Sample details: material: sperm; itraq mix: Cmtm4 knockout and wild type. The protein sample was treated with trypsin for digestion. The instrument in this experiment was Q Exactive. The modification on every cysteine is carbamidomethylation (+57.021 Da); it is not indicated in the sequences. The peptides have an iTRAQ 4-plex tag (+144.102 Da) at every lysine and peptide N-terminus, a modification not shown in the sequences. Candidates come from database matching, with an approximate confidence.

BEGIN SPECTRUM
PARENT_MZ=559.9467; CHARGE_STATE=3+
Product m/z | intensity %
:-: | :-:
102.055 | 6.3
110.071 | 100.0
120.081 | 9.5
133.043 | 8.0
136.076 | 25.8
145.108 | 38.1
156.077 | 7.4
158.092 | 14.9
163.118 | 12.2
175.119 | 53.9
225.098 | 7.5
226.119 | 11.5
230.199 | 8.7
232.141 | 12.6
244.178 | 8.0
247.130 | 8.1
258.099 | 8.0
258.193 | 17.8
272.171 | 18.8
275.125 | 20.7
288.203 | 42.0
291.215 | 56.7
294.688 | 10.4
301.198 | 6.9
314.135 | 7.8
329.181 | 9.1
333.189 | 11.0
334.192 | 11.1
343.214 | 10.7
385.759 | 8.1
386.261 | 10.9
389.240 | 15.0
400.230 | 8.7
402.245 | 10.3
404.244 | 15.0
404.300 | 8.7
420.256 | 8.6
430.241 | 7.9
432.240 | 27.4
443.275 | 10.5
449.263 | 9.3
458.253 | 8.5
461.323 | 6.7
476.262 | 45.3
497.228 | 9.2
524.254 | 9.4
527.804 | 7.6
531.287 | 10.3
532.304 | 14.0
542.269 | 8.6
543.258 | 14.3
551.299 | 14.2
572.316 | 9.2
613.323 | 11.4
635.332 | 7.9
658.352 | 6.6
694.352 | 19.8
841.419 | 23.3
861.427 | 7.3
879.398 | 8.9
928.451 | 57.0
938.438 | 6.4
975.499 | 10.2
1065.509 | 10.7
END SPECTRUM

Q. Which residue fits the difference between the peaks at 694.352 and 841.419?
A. Measured gap 147.067 versus residue mass 147.068: a match to phenylalanine (F).

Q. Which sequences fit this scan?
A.
- IW(+31.99)HHSFYNELR (fairly high)

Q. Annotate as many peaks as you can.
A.
102.055  E immonium
110.071  H immonium
120.081  F immonium
136.076  Y immonium
145.108  intact tag
158.092  y1-NH3
175.119  y1
225.098  HS internal
230.199  a1
247.130  HH-CO internal
258.193  b1
275.125  HH internal
288.203  y2
458.253  b2-H2O
476.262  b2
524.254  y8-H2O++
531.287  y4
613.323  b3
694.352  y5
841.419  y6
928.451  y7
1065.509  y8

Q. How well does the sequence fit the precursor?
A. A theoretical m/z of 559.9467 puts the error at +0.1 ppm.

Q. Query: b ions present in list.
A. b1, b2 and b3.